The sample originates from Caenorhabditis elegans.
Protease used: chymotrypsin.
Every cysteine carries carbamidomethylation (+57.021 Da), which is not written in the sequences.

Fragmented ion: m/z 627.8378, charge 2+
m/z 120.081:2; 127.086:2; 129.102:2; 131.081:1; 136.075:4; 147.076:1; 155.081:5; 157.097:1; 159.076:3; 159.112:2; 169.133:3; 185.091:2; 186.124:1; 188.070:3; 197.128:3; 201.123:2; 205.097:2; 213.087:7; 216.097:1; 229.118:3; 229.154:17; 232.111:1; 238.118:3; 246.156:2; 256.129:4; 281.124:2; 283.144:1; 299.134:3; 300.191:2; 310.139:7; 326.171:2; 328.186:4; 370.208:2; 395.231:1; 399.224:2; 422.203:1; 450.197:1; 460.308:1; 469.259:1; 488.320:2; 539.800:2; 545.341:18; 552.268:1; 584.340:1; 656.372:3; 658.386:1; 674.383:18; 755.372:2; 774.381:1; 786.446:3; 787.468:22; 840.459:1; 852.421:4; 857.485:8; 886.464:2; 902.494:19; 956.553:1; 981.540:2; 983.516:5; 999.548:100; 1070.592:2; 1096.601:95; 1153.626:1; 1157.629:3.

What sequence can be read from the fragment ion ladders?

The precursor m/z of 627.8378 at charge 2+ translates to a neutral mass of 1253.661 Da.

Stepping through the y ions from the C-terminus, beginning from water plus a proton (19.018):
y? 488.320: +469.302 = a gap, not read here
y? 545.341: +57.021 = G
y? 674.383: +129.042 = E
y? 787.468: +113.085 = L/I
y? 902.494: +115.026 = D
y? 999.548: +97.054 = P
y? 1096.601: +97.053 = P
y? 1153.626: +57.025 = G
From the final y ion to the full peptide (MH+): 101.04 = T

Beginning at a proton (1.007), read the b ions from the N-terminus:
b2 159.076: +158.069 = a gap that may be A + S, or G + T (this step gives no order)
b3 256.129: +97.053 = P

What the steps support is TGPPDLEG<469.302>; they leave the rest open. Each L may be isoleucine.

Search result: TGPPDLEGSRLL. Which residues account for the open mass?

469.302 Da is SRLL, whose residues add up to 469.301.
The whole peptide comes to 1253.662 Da, against 1253.661 measured.

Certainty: 0.99
Peaks accounted for: GP-CO internal (127.09), a2 (131.08), GP internal (155.08), b2 (159.08), PD-CO internal (185.09), DL-CO internal (201.12), PD internal (213.09), DL internal (229.12), b3-H2O (238.12), b3 (256.13), PPD internal (310.14), PDL internal (326.17), b5-H2O (450.20), y4 (488.32), y10-H2O(2+) (539.80), y5 (545.34), PPDLE internal (552.27), y6-H2O (656.37), y6 (674.38), y7 (787.47), y8 (902.49), y9-H2O (981.54), y9 (999.55), y10 (1096.60), y11 (1153.63)